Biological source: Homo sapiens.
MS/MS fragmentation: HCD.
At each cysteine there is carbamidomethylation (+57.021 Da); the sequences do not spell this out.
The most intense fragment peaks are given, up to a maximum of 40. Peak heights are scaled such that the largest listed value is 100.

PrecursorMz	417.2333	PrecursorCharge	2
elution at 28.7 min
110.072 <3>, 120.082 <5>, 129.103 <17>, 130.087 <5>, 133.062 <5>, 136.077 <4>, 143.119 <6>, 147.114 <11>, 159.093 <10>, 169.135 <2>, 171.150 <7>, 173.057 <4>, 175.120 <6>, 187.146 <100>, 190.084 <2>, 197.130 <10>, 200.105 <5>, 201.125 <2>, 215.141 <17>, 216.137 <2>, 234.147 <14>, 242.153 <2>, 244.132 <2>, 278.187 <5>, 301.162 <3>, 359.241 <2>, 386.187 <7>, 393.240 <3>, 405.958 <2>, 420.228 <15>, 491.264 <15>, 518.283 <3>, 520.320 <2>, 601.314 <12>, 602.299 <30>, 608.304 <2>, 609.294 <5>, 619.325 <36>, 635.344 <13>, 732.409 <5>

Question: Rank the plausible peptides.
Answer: TLQAWSK
Conf.: 0.99

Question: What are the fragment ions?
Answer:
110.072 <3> [none], 120.082 <5> [none], 129.103 <17> [y1-H2O], 130.087 <5> [y1-NH3], 133.062 <5> [none], 136.077 <4> [none], 143.119 <6> [none], 147.114 <11> [y1], 159.093 <10> [imm W], 169.135 <2> [none], 171.150 <7> [none], 173.057 <4> [none], 175.120 <6> [none], 187.146 <100> [a2], 190.084 <2> [none], 197.130 <10> [b2-H2O], 200.105 <5> [QA internal], 201.125 <2> [none], 215.141 <17> [b2], 216.137 <2> [y2-H2O], 234.147 <14> [y2], 242.153 <2> [LQ internal], 244.132 <2> [none], 278.187 <5> [none], 301.162 <3> [y5-H2O^2], 359.241 <2> [none], 386.187 <7> [QAW internal], 393.240 <3> [none], 405.958 <2> [none], 420.228 <15> [y3], 491.264 <15> [y4], 518.283 <3> [none], 520.320 <2> [none], 601.314 <12> [y5-H2O], 602.299 <30> [y5-NH3], 608.304 <2> [none], 609.294 <5> [none], 619.325 <36> [y5], 635.344 <13> [none], 732.409 <5> [y6]

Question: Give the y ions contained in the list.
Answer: y1, y2, y3, y4, y5 and y6.

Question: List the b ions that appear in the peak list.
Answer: b2.

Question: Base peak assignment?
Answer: The signal at m/z 187.146 corresponds to a2, namely the first 2 residues (TL), charge 1+, minus CO.